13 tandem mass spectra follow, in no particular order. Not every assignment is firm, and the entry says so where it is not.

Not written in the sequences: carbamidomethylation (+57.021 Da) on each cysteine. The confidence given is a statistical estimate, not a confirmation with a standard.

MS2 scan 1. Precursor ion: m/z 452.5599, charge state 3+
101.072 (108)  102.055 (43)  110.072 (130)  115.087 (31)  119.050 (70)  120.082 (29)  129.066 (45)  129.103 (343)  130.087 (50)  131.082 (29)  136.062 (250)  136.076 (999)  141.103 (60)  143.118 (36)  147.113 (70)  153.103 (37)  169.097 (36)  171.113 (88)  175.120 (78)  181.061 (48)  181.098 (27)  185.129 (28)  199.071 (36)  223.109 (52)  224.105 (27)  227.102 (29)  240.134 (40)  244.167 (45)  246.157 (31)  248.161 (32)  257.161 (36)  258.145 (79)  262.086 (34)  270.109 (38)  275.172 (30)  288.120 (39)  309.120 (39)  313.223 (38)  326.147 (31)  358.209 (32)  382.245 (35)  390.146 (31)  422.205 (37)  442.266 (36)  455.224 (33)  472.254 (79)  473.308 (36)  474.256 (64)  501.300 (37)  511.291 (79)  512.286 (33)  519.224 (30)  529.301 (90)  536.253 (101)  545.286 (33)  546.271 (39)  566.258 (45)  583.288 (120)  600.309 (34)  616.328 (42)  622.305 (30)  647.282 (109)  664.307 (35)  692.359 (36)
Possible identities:
- KLAESYQNM[Oxidation]QK	99%
Calculated mass: 1354.6551 Da; Source protein: Nascent polypeptide-associated complex subunit beta (npc-2, Q7SDU4); Location: 118-128; Taxon: Neurospora crassa; Order not shown by the fragments: K1-A3
Peak annotations: 101.072 immonium Q, 102.055 immonium E, 129.103 y1-H2O, 130.087 y1-NH3, 136.076 immonium Y, 147.113 y1, 257.161 y2-H2O, 258.145 y2-NH3, 270.109 int. AES-H2O, 275.172 y2, 288.120 int. AES, 313.223 b3, 358.209 y3-CH4SO, 390.146 int. QNM[Oxidation], 422.205 y3, 442.266 b4, 472.254 y4-CH4SO, 501.300 a5, 511.291 b5-H2O, 519.224 y4-NH3, 529.301 b5, 536.253 y4, 600.309 y5-CH4SO, 647.282 y5-NH3, 664.307 y5, 692.359 b6

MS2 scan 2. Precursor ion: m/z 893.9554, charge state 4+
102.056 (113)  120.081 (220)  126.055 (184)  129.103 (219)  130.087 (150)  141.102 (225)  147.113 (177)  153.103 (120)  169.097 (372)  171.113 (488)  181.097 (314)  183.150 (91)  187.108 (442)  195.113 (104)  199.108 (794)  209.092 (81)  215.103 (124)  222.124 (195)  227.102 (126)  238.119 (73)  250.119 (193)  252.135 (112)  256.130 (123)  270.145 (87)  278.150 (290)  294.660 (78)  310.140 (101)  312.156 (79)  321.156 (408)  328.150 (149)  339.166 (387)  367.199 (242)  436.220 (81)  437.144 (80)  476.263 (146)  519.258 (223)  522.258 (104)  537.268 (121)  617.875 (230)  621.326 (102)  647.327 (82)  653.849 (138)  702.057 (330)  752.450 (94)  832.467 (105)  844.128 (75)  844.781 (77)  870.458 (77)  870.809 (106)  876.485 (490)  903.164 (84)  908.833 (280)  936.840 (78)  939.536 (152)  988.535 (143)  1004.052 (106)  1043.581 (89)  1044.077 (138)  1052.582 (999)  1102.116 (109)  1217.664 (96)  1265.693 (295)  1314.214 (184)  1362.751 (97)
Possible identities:
- DVPT[Phospho]PASTPPPTEVPETLVQSDNRPRPLVSPAK	45%
- DVPTPAST[Phospho]PPPTEVPETLVQSDNRPRPLVSPAK	30%
- DVPTPAS[Phospho]TPPPTEVPETLVQSDNRPRPLVSPAK	15%
Source protein: Ribonucleoside-diphosphate reductase large chain (rnr-1, Q9UW15); Location: 813-845; Taxon: Neurospora crassa
Peak annotations for the first candidate: 102.056 immonium E, 129.103 y1-H2O, 130.087 y1-NH3, 147.113 y1, 187.108 a2, 215.103 b2, 238.119 int. PAS-H2O, 256.130 int. PAS, 310.140 int. PTE-H2O, 312.156 b3, 328.150 int. PTE, 437.144 int. T[Phospho]PAS, 522.258 int. PPPTE, 617.875 y11^2, 621.326 int. PPPTEV, 702.057 y19^3, 832.467 y15^2, 844.128 y23^3, 876.485 y24^3, 908.833 y25^3, 939.536 y17^2, 1004.052 y18^2, 1043.581 y19-H2O^2, 1044.077 y19-NH3^2, 1052.582 y19^2, 1102.116 y20^2, 1265.693 y23^2, 1314.214 y24^2, 1362.751 y25^2

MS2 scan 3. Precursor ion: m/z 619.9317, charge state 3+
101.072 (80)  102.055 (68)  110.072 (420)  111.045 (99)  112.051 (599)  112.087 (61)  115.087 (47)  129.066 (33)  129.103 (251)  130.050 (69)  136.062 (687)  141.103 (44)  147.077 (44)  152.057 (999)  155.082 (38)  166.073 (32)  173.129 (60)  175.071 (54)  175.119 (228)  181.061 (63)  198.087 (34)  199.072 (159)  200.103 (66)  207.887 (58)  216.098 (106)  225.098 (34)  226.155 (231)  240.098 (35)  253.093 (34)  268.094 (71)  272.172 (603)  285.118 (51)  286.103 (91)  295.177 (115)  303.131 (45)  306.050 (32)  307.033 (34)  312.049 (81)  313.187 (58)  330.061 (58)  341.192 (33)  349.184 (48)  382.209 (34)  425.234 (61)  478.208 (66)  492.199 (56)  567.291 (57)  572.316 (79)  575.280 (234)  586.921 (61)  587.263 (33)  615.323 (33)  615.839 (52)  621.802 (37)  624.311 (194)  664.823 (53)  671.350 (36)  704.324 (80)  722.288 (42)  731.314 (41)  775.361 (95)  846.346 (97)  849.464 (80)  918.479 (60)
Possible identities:
- [Acetyl]-SSSQSPKS[Phospho]PKGPES[Phospho]PR	70%
- [Acetyl]-SSSQS[Phospho]PKSPKGPES[Phospho]PR	25%
Source protein: S-adenosyl-L-methionine-dependent methyltransferase (NCU04909, Q7S3V8); Location: 2-17; Taxon: Neurospora crassa
Peak annotations for the first candidate: 101.072 immonium Q, 102.055 a1, 112.087 immonium R-NH3, 130.050 b1, 175.119 y1, 199.072 b2-H2O, 272.172 y2, 285.118 int. SSQ-H2O, 286.103 b3-H2O, 295.177 int. SPK-H2O, 303.131 int. SSQ, 313.187 int. SPK, 341.192 y3-H3PO4, 425.234 y8-H3PO4^2, 567.291 y5-H3PO4, 587.263 precursor-H3PO4^3, 624.311 y6-H3PO4, 664.823 y12-H3PO4^2, 722.288 y6, 849.464 y8-H3PO4

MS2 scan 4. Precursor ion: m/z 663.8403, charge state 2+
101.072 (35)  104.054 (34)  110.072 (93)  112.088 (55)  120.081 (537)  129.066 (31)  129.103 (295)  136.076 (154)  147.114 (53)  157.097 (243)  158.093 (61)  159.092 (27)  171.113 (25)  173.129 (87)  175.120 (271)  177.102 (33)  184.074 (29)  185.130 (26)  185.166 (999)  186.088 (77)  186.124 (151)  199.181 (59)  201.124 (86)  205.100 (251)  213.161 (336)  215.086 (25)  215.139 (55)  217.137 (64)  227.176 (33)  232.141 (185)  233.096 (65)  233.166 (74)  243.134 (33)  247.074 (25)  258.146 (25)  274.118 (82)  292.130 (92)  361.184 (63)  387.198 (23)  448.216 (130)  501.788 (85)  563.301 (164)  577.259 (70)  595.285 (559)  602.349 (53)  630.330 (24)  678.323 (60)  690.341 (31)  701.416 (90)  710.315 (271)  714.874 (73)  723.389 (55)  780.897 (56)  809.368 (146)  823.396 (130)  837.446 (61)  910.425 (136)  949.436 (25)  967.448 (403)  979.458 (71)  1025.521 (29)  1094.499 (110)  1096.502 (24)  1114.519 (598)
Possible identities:
- VIFGSLDFSEGR	99%
Calculated mass: 1325.6616 Da; Source protein: Oligosaccharyl transferase subunit (NCU03995, Q7RXI8); Location: 101-112; Taxon: Neurospora crassa; Order not shown by the fragments: V1-I2
Peak annotations: 112.088 immonium R-NH3, 120.081 immonium F, 158.093 y1-NH3, 173.129 int. SL-CO, 175.120 y1, 185.166 a2, 201.124 int. SL, 213.161 b2, 232.141 y2, 258.146 int. GSL, 274.118 int. FGS-H2O, 292.130 int. FGS, 361.184 y3, 448.216 y4, 595.285 y5, 710.315 y6, 823.396 y7, 910.425 y8, 949.436 y9-H2O, 967.448 y9, 1096.502 y10-H2O, 1114.519 y10

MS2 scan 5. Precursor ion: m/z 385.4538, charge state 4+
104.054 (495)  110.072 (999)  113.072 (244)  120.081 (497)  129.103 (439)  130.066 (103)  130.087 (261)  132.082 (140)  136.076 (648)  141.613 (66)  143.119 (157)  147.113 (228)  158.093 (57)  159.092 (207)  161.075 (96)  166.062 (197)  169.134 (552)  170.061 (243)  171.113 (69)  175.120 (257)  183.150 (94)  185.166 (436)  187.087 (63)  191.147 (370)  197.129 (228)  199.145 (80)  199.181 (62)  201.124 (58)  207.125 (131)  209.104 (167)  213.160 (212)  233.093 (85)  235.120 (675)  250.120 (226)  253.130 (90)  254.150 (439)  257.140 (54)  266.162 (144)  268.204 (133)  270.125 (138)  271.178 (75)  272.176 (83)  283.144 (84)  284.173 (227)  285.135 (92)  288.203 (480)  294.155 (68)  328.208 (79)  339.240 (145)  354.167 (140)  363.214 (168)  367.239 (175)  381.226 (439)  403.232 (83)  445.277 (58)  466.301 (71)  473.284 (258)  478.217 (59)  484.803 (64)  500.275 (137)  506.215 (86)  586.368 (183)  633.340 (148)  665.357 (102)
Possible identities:
- IVPVGMNYFHPHK	99%
Calculated mass: 1537.7864 Da; Source protein: Glycerol-3-phosphate O-acyltransferase (NCU05985, Q7S211); Location: 327-339; Taxon: Neurospora crassa; Order not shown by the fragments: I1-V2, P3-G5, M6-Y8, F9-H10
Peak annotations: 104.054 immonium M, 110.072 immonium H, 120.081 immonium F, 129.103 y1-H2O, 130.087 y1-NH3, 136.076 immonium Y, 147.113 y1, 185.166 a2, 213.160 b2, 254.150 int. PVG, 266.162 y2-H2O, 284.173 y2, 363.214 y3-H2O, 381.226 y3, 466.301 b5, 500.275 y4-H2O, 665.357 y5

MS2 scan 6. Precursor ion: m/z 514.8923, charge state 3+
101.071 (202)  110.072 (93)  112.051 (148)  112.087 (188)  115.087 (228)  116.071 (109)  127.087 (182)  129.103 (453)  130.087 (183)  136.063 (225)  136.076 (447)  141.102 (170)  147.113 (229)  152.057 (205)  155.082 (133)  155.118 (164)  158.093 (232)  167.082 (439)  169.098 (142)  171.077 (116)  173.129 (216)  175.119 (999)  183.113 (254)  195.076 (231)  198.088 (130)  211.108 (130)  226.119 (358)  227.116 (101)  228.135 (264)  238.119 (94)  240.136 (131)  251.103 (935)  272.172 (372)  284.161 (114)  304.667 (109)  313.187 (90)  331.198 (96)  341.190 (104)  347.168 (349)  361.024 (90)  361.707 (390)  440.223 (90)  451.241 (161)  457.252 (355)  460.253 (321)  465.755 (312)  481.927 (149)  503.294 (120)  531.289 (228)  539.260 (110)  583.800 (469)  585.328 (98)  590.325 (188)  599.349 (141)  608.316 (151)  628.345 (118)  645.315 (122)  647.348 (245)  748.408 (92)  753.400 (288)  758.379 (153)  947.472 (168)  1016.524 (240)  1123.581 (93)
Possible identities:
- DYSREPS[Phospho]PALGDR	90%
- DYS[Phospho]REPSPALGDR	10%
Calculated mass: 1541.6512 Da; Source protein: RRM domain-containing protein (NCU09901, Q7S0E6); Location: 36-48; Taxon: Neurospora crassa; Order not shown by the fragments: D1-S7, G11-D12
Peak annotations for the first candidate: 112.087 immonium R-NH3, 136.076 immonium Y, 158.093 y1-NH3, 175.119 y1, 251.103 a2, 347.168 y3, 460.253 y4, 531.289 y5, 583.800 y11-H3PO4^2, 628.345 y6

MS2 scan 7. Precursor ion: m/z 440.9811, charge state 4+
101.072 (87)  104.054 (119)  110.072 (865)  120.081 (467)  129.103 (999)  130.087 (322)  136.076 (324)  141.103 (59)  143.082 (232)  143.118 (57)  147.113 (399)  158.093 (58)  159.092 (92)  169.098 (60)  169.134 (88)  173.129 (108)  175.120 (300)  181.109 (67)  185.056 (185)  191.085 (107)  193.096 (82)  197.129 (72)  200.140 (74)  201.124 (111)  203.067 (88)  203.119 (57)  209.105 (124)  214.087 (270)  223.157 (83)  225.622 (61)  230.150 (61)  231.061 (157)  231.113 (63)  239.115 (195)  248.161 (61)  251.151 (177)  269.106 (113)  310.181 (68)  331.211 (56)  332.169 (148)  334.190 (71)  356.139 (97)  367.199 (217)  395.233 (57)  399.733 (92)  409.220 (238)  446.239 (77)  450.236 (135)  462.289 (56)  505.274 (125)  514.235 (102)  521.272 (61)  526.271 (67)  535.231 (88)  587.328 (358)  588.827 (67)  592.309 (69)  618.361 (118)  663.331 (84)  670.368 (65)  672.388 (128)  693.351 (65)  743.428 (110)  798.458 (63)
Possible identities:
- DDAKKPVHLTAAM[Oxidation]GYK	90%
Calculated mass: 1759.8927 Da; Source protein: Large ribosomal subunit protein uL3 (rpl-3, P59671); Location: 35-50; Taxon: Neurospora crassa; Order not shown by the fragments: A3-H8, L9-A11
Peak annotations: 104.054 immonium M, 110.072 immonium H, 129.103 y1-H2O, 130.087 y1-NH3, 136.076 immonium Y, 147.113 y1, 203.067 a2, 231.061 b2, 310.181 y2, 334.190 int. PVH, 367.199 y3, 446.239 b8^2, 450.236 y4-CH4SO, 514.235 y4, 521.272 y5-CH4SO, 588.827 b11^2, 592.309 y6-CH4SO

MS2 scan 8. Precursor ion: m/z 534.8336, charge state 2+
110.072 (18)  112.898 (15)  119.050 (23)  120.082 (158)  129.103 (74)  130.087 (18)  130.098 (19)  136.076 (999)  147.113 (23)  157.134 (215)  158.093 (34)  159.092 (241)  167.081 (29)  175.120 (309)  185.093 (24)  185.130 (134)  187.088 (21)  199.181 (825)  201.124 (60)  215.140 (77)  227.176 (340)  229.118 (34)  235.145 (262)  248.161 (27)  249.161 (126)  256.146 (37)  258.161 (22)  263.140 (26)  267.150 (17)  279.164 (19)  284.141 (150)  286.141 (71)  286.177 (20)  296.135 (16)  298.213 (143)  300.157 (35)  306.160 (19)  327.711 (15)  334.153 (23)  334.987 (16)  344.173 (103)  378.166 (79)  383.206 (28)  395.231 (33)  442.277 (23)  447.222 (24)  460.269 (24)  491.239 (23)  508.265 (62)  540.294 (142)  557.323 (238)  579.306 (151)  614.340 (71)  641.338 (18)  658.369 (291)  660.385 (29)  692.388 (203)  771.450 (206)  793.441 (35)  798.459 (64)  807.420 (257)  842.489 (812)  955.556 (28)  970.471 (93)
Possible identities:
- LIAITPWVR	99%
Calculated mass: 1067.6492 Da; Source protein: ThiF domain-containing protein (NCU00605, Q7SI46); Location: 181-189; Taxon: Neurospora crassa; Order not shown by the fragments: W7-V8
Peak annotations: 157.134 int. IA-CO, 158.093 y1-NH3, 159.092 immonium W, 175.120 y1, 185.130 int. IA, 199.181 a2, 215.140 int. IT, 227.176 b2, 256.146 int. PW-CO, 279.164 y4^2, 284.141 int. PW, 286.177 int. AIT, 298.213 b3, 383.206 int. PWV, 460.269 y3, 540.294 y4-NH3, 557.323 y4, 641.338 y5-NH3, 658.369 y5, 771.450 y6, 842.489 y7

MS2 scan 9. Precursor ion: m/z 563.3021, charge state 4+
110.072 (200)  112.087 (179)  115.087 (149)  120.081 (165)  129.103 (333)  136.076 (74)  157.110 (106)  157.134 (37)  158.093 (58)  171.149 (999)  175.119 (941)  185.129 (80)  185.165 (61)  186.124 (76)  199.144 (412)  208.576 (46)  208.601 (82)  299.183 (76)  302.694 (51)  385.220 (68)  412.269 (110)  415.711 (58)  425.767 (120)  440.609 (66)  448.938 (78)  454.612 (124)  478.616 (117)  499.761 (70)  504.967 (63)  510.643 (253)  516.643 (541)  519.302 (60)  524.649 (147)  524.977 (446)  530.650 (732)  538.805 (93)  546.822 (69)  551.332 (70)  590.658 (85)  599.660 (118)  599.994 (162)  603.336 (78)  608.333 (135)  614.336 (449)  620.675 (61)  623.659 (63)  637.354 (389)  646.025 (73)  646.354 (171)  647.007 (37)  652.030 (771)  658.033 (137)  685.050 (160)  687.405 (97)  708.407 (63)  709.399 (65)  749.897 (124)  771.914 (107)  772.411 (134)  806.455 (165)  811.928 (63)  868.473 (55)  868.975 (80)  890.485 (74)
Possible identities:
- VVIAARPTS[Phospho]AQGGRPTSAFKR	55%
- VVIAARPT[Phospho]SAQGGRPTSAFKR	35%
Source protein: Protein SQS1 (NCU02434, Q7S3Y7); Location: 246-266; Taxon: Neurospora crassa
Peak annotations for the first candidate: 112.087 immonium R-NH3, 120.081 immonium F, 157.110 y1-H2O, 158.093 y1-NH3, 171.149 a2, 175.119 y1, 199.144 b2, 299.183 int. AAR, 412.269 int. IAAR, 538.805 y10^2, 709.399 y6, 771.914 y15-H3PO4^2, 772.411 y15-H3PO4^2 13C, 806.455 y7

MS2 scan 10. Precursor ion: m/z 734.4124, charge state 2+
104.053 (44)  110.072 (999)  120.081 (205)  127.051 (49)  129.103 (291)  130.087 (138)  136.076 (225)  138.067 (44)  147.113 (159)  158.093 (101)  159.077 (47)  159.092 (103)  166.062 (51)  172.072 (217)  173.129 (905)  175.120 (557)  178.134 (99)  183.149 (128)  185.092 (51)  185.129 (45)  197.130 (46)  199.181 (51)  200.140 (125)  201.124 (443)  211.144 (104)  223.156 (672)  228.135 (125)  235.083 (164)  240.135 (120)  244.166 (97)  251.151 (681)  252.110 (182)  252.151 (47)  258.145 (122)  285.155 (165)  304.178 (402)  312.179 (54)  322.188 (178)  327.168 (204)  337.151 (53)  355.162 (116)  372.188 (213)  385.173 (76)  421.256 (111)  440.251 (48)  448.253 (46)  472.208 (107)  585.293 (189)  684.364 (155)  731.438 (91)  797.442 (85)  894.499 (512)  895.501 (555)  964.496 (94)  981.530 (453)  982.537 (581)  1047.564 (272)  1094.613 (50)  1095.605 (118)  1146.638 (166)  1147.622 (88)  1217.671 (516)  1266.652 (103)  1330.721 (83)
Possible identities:
- HLAVGMQSGVLSLR	90%
Calculated mass: 1466.8028 Da; Source protein: WD repeat containing protein 57 (NCU09843, Q7S0G9); Location: 330-343; Taxon: Neurospora crassa; Order not shown by the fragments: H1-L2, G5-Q7, S8-L13
Peak annotations: 104.053 immonium M, 110.072 immonium H, 158.093 y1-NH3, 175.120 y1, 223.156 a2, 228.135 int. AVG, 251.151 b2, 304.178 b3-H2O, 322.188 b3, 372.188 int. QSGV, 421.256 b4, 731.438 y7, 1047.564 y10, 1146.638 y11, 1217.671 y12

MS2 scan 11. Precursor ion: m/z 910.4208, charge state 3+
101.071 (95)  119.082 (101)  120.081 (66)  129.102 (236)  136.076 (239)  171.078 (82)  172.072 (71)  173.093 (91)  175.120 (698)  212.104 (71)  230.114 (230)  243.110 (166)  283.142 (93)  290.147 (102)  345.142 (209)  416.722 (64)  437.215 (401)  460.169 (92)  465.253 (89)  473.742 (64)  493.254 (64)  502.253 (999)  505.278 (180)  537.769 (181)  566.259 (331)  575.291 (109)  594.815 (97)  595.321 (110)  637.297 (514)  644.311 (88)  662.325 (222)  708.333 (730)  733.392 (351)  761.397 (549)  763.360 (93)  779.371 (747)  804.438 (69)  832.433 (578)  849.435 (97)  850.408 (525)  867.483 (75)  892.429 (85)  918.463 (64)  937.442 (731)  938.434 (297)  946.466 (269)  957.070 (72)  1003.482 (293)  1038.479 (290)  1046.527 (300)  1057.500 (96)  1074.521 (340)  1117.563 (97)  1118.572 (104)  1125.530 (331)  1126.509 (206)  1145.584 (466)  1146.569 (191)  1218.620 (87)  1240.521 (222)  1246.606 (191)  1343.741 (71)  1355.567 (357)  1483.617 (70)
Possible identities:
- RPSYASVANGAATQDDSTSAAAAEFDR	99%
Calculated mass: 2728.2325 Da; Source protein: CDP-diacylglycerol--serine O-phosphatidyltransferase (NCU02381, Q7S4U6); Location: 4-30; Taxon: Neurospora crassa; Order not shown by the fragments: R1-A5
Peak annotations: 101.071 immonium Q, 120.081 immonium F, 136.076 immonium Y, 172.072 int. NG, 173.093 int. AT, 175.120 y1, 212.104 int. TQ-H2O, 230.114 int. TQ, 243.110 int. ANG, 290.147 y2, 345.142 int. TQD, 416.722 b8^2, 437.215 y3, 460.169 int. TQDD, 473.742 b9^2, 493.254 b10-H2O^2, 502.253 b10^2, 537.769 b11^2, 566.259 y4, 575.291 b5, 637.297 y5, 644.311 b6-H2O, 662.325 b6, 708.333 y6, 761.397 b7, 779.371 y7, 804.438 a8, 832.433 b8, 850.408 y8, 937.442 y9, 946.466 b9, 1003.482 b10, 1038.479 y10, 1057.500 b11-NH3, 1074.521 b11, 1125.530 y11, 1145.584 b12, 1218.620 a13, 1240.521 y12, 1246.606 b13, 1355.567 y13, 1483.617 y14

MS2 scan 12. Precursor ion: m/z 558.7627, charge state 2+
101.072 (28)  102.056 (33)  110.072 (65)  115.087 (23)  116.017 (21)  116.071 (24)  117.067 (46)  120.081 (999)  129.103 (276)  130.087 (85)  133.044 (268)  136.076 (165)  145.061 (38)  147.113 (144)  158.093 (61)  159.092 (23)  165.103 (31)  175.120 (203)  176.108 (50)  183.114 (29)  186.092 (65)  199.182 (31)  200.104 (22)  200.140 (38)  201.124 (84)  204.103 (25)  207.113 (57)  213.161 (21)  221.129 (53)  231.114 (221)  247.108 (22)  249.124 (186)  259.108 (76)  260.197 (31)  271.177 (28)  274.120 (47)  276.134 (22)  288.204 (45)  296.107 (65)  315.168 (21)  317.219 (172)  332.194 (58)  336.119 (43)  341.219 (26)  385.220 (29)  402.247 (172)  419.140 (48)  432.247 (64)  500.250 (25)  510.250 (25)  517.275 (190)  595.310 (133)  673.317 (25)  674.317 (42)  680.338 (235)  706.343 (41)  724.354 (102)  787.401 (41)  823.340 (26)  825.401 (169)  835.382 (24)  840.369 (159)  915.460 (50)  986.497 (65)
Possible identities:
- GSFTEYDGLK	99%
Calculated mass: 1115.5135 Da; Source protein: Dienelactone hydrolase (NCU02124, V5IQI7); Location: 106-115; Taxon: Neurospora crassa; Order not shown by the fragments: G1-S2
Peak annotations: 102.056 immonium E, 117.067 a2, 120.081 immonium F, 129.103 y1-H2O, 130.087 y1-NH3, 136.076 immonium Y, 145.061 b2, 147.113 y1, 260.197 y2, 274.120 b3-H2O, 317.219 y3, 336.119 int. YDG, 432.247 y4, 595.310 y5, 706.343 y6-H2O, 724.354 y6, 825.401 y7

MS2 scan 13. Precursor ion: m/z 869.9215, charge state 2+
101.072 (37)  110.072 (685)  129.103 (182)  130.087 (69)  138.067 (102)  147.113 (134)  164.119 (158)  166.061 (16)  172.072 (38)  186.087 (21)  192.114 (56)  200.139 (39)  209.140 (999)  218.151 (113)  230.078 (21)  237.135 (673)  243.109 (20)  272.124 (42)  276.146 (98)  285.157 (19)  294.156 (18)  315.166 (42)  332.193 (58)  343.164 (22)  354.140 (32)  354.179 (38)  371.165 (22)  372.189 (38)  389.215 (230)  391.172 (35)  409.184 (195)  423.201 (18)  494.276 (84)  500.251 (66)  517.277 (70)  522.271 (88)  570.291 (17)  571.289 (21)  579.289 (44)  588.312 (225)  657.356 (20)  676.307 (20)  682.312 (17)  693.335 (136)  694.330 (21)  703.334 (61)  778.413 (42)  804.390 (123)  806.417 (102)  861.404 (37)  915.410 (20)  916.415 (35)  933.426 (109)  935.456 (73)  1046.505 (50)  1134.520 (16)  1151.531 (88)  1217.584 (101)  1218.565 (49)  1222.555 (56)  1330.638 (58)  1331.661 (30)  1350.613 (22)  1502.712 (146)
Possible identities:
- HVGDLGNIETDAQGNAK	99%
Calculated mass: 1737.8282 Da; Source protein: Superoxide dismutase [Cu-Zn] (sod-1, P07509); Location: 81-97; Taxon: Neurospora crassa; Order not shown by the fragments: H1-V2
Peak annotations: 101.072 immonium Q, 110.072 immonium H, 129.103 y1-H2O, 130.087 y1-NH3, 147.113 y1, 172.072 int. GN, 186.087 int. QG, 200.139 y2-H2O, 209.140 a2, 218.151 y2, 237.135 b2, 243.109 int. GNA, 272.124 int. VGD, 276.146 b3-H2O, 285.157 int. LGN, 294.156 b3, 315.166 y3-NH3, 332.193 y3, 343.164 int. GDLG, 371.165 int. AQGN, 372.189 y4-NH3, 389.215 y4, 391.172 b4-H2O, 409.184 b4, 494.276 a5, 500.251 y5-NH3, 517.277 y5, 522.271 b5, 571.289 y6-NH3, 579.289 b6, 588.312 y6, 676.307 b7-NH3, 693.335 b7, 703.334 y7, 804.390 y8, 806.417 b8, 861.404 precursor-NH3^2, 915.410 y9-H2O, 916.415 y9-NH3, 933.426 y9, 935.456 b9, 1046.505 y10, 1134.520 b11-NH3, 1151.531 b11, 1217.584 y12, 1222.555 b12, 1330.638 y13, 1350.613 b13, 1502.712 y15

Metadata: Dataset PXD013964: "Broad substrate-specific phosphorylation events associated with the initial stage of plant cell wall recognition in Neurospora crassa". The specimen is from Neurospora crassa. Proteolysis: trypsin. Tandem mass spectra were obtained on Q Exactive.